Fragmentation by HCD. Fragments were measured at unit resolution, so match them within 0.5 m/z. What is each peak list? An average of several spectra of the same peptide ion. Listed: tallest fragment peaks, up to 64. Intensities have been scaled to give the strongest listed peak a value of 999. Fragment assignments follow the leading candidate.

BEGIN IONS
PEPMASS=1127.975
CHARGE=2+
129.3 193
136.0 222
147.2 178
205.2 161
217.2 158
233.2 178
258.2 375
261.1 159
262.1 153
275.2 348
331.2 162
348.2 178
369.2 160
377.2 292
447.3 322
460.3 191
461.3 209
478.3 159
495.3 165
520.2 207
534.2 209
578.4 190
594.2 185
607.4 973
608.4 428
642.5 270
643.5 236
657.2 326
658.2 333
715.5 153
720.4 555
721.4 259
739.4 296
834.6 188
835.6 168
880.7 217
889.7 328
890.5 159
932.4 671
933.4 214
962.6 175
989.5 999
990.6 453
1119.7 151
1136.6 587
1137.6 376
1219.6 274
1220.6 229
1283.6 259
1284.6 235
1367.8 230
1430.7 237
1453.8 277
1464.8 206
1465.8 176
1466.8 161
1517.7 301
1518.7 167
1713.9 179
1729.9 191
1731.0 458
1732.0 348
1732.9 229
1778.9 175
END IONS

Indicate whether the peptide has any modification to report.
Yes, list oxidation on M10 and carbamidomethylation on C16.

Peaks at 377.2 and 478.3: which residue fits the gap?
A difference of 101.1 is observed; it matches threonine (T), residue mass 101.0.

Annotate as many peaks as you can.
y1+ 147.2, y2+ 275.2, y4+ 447.3, y5+ 607.4, y6+ 720.4, y8+ 932.4, y9+ 989.5, y10+ 1136.6, y11+ 1283.6, y11++ 642.5, y12+ 1430.7, y13+ 1517.7, y15++ 889.7, b2+ 205.2, b4+ 377.2, b5+ 478.3, y15-H2O++ 880.7, b5-H2O+ 460.3, b5-NH3+ 461.3, y5+ 13C 608.4, y6+ 13C 721.4, y8+ 13C 933.4, y9+ 13C 990.6, y10+ 13C 1137.6, y11+ 13C 1284.6, y13+ 13C 1518.7

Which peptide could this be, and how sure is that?
FGGDTPYSFM(+15.99)FGPDIC(+57.02)GDQK, high